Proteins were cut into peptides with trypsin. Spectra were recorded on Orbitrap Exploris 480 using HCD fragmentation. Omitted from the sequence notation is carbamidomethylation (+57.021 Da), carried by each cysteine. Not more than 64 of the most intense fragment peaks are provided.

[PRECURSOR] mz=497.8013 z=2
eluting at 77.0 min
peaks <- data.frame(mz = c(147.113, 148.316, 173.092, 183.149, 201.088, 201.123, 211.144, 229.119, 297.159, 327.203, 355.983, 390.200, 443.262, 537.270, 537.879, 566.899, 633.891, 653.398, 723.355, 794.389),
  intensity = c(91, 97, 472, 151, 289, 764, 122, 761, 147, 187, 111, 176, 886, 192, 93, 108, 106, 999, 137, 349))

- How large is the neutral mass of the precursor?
  993.588 Da = 2 × (m/z − 1.00728).

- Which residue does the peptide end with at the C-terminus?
  Lysine, symbol K.

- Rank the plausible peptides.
  #1 DLIPLPAQK, probability 95%

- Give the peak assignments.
  y(1) at 147.113, internal-IP-CO at 183.149, a(2) at 201.123, internal-IP at 211.144, b(2) at 229.119, y(6) 2+ at 327.203, y(4) at 443.262, y(6) at 653.398

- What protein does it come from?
  Ferrochelatase (RvY_08664-1, A0A1D1VC79, Ramazzottius varieornatus), residues 63 to 71; number of other genes with the same peptide: 1.

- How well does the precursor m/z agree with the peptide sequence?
  The calculated value is m/z 497.8002, and the resulting error is +2.2 ppm.